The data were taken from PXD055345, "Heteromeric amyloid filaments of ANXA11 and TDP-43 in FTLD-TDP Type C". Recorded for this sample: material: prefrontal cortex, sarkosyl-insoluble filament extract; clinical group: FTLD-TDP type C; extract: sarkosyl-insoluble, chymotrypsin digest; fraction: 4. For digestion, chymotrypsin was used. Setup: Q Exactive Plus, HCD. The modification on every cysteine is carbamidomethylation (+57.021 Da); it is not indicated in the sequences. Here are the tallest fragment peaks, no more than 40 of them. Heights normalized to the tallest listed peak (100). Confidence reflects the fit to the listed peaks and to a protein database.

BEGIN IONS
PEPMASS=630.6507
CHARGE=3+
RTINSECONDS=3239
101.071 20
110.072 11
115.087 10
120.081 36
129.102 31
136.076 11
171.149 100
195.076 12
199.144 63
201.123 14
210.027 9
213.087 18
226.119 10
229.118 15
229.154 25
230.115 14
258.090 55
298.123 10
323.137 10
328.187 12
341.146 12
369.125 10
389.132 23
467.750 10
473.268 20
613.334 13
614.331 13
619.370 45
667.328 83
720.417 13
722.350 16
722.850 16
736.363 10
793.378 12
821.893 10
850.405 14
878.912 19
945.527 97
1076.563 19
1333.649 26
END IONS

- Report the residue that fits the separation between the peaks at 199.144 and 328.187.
  Peak-to-peak difference 129.043; matches glutamate (E), residue mass 129.043.

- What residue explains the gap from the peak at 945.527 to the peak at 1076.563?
  Observed difference: 131.036. Matching residue: methionine (M). Residue mass: 131.040.

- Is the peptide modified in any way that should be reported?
  No modification to report.

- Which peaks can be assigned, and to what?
  171.149 → a_2
945.527 → y_8
667.328 → y_11^2+
199.144 → b_2
258.090 → int(PC)
619.370 → y_5
1333.649 → y_11
229.154 → y_2
389.132 → int(PCM)
101.071 → imm. Q
473.268 → y_8^2+
1076.563 → y_9
722.850 → y_12-17^2+
722.350 → y_12-18^2+
229.118 → int(VE)
230.115 → int(TQ)
201.123 → int(VE-28)
720.417 → y_6
328.187 → b_3
110.072 → imm. H
226.119 → int(QP)

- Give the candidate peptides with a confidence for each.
  VVETQPCMPQTPHRPL, probability 99%

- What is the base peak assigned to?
  Peak m/z 171.149 -> a_2: the first 2 residues (VV), charge 1+, minus CO.

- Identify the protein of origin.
  Signal transducer and activator of transcription 2 (STAT2, P52630), residues 317 to 332.